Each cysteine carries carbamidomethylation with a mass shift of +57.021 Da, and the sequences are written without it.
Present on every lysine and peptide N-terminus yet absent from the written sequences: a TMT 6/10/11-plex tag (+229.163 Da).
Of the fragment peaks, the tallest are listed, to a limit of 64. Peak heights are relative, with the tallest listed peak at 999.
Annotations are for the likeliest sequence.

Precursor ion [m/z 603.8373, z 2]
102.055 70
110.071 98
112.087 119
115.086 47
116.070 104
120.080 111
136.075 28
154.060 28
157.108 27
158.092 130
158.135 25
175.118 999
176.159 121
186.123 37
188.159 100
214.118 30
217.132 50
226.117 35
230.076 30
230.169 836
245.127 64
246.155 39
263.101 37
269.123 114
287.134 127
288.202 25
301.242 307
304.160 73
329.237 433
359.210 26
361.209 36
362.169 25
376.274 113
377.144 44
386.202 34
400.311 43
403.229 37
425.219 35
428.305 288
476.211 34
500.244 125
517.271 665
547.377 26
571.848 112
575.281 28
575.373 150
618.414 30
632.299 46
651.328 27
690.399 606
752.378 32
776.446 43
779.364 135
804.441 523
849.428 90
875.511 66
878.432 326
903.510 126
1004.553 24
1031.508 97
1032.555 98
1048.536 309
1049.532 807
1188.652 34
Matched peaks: y1 +R at 175.118; y2 +E at 304.160; y3 +V at 403.229; y4 +N at 517.271; y5 +D at 632.299; y6 +F at 779.364; y7 +V at 878.432; b1 +V at 329.237; b2 +V at 428.305; b3 +F at 575.373; b4 +D at 690.399; b5 +N at 804.441; b6 +V at 903.510; b7 +E at 1032.555; y1-H2O at 157.108; y1-NH3 at 158.092; y2-NH3 at 287.134; y3-NH3 at 386.202; y4-NH3 at 500.244; a1 at 301.242; a2 at 400.311; a3 at 547.377; a5 at 776.446; a6 at 875.511; a7 at 1004.553; NV-CO internal at 186.123; NV internal at 214.118; DN internal at 230.076; FD internal at 263.101; VFD internal at 362.169; FDN internal at 377.144; VFDN internal at 476.211; imm. E at 102.055; imm. R-NH3 at 112.087; imm. F at 120.080; cleaved tag at 230.169
Plausible peptides: {"VVFDNVER": "99%"}
PTMs: only the fixed ones
Molecular formula: C51[13C]4H88N13[15N]O16
Calculated mass: 1205.6607 Da
Share of listed intensity explained: 72%
Cleavages seen: 7 of 7
Order not shown by the fragments: none

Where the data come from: The origin of the sample is Nematostella vectensis. Conditions of this sample: material: decellularized mesoglea (extracellular matrix). Proteolytic enzyme: trypsin. Measurements were performed with Q Exactive as the instrument.